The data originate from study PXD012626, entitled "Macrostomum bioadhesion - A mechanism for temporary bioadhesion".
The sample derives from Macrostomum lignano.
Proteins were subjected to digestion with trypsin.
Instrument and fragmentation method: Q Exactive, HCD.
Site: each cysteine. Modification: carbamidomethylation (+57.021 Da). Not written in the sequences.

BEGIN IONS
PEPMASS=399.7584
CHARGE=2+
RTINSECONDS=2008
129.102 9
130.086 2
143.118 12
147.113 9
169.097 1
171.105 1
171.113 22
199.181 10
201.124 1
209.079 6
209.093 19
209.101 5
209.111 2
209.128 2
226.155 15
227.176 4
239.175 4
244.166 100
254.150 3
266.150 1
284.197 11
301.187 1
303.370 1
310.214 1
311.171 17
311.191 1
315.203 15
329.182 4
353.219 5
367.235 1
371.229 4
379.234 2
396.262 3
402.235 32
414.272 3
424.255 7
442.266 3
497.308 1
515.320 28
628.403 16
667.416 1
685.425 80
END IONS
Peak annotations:
147.113: y1
244.166: y2
301.187: y3
414.272: y4
628.403: y6
171.113: b2
129.102: y1-H2O
130.086: y1-NH3
226.155: y2-H2O
396.262: y4-H2O
254.150: b3-H2O
367.235: b4-H2O
143.118: a2
284.197: int. LIG
Ranking:
* GLTLIGPK (55%)
* GLLTIGPK (35%)
* LGTLIGPK (10%)
Measured neutral mass: 797.502 Da